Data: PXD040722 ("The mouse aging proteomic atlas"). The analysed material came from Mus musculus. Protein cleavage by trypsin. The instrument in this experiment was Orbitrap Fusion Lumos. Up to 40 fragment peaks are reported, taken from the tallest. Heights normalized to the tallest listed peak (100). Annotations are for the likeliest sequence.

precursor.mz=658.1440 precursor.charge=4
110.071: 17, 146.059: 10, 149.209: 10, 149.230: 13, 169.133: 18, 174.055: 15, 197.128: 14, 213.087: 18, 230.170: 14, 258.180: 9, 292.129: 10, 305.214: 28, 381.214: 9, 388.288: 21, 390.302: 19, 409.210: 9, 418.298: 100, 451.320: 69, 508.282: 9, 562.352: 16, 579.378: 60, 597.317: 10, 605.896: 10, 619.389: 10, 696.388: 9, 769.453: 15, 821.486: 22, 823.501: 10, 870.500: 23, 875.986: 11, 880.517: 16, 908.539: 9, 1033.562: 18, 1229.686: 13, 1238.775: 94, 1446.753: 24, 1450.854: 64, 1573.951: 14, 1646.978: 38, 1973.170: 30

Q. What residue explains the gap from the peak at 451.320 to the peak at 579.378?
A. Between the peaks lies a gap of 128.058, matching glutamine (Q), for which the residue mass is 128.059.

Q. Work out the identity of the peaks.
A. 451.320 y1 +K(tmtpro), 579.378 y2 +Q, 769.453 y3 +W(kyn), 870.500 y4 +T, 418.298 b1 +(tmtpro)-I, 1238.775 b6, 1450.854 b8 +PD, 1646.978 b10 +PV, 562.352 y2-17, 390.302 a1, 169.133 internal-PV-28, 197.128 internal-PV, 213.087 internal-PD, 292.129 internal-TW(kyn), 409.210 internal-PDPV, 821.486 internal-PFSGK(tmtpro), 305.214 whole tag

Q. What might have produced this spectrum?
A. (tmtpro)-IPFSGK(tmtpro)PDPVITW(kyn)QK(tmtpro) - 90%

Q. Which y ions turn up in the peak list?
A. y1, y2, y3 and y4.

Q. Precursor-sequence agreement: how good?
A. By calculation the m/z is 658.1438, which means an error of +0.3 ppm.

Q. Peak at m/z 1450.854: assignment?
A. m/z 1450.854 = b8; the first 8 residues (IPFSGKPD), charge 1+.